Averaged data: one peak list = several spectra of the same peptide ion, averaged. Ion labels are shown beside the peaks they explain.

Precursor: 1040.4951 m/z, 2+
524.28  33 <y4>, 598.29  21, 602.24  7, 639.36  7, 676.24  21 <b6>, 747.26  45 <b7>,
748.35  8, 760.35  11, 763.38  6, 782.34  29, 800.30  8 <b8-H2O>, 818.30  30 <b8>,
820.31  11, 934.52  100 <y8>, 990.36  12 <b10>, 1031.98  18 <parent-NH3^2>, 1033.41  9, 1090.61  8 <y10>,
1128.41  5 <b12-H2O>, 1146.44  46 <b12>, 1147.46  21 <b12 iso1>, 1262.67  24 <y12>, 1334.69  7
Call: SESDEQAAGDGVPSLIYVSR
Conf.: 90%
Molecular formula: C87H138N24O35
Calculated mass: 2078.9756 Da
Intensity explained: 76%
Bond coverage: 6 of 19

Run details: Species of origin: Zea mays. Fragmentation type: CID.